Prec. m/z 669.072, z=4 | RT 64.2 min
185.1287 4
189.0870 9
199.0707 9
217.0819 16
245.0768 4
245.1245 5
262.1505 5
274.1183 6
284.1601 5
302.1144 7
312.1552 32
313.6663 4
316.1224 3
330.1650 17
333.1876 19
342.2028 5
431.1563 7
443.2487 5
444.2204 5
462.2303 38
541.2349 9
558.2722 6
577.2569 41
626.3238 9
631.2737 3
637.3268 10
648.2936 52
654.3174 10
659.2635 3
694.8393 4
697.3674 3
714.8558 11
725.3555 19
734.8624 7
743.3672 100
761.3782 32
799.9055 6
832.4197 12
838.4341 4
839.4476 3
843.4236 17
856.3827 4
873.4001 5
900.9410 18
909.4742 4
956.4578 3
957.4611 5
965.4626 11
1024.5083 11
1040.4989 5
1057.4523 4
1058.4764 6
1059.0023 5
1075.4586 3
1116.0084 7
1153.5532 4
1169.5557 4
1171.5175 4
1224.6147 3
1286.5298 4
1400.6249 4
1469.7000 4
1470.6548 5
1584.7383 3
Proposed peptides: {"DTILDWEDSLPDRD[+57.0215]LALADEASR": "leaning"}
Assigned peaks: 185.1287 (LA internal), 189.0870 (a2), 199.0707 (b2-18), 217.0819 (b2), 245.0768 (ED internal), 245.1245 (y2-17), 262.1505 (y2), 274.1183 (DW-28 internal), 302.1144 (DW internal), 312.1552 (b3-18), 330.1650 (b3), 333.1876 (y3), 342.2028 (ILD internal), 431.1563 (DWE internal), 443.2487 (b4), 444.2204 (y4-18), 462.2303 (y4), 541.2349 (PDRD[+57.0215] internal), 558.2722 (b5), 577.2569 (y5), 631.2737 (y6-17), 637.3268 (y11(2+)), 648.2936 (y6), 654.3174 (PDRD[+57.0215]L internal), 694.8393 (y12(2+)), 725.3555 (PDRD[+57.0215]LA internal), 734.8624 (y13-17(2+)), 743.3672 (y13(2+)), 761.3782 (y7), 799.9055 (y14(2+)), 832.4197 (y8), 843.4236 (y15(2+)), 856.3827 (b14-17(2+)), 873.4001 (b7), 900.9410 (y16(2+)), 956.4578 (y17-18(2+)), 965.4626 (y17(2+)), 1040.4989 (b18-17(2+)), 1057.4523 (b9-18), 1075.4586 (b9), 1116.0084 (y19(2+)), 1400.6249 (b12)

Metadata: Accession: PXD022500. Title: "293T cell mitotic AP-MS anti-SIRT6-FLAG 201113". The sample was obtained from Homo sapiens. The sample: strain: HEK293T; material: cells; treatment: paclitaxel (mitotic arrest); time: mitosis; medium: DMEM with 10% fetal bovine serum; extract: anti-FLAG immunoprecipitation, in-gel digest. Digestion was done with trypsin. Mass spectrometer: Q Exactive HF. Fragmentation method: HCD.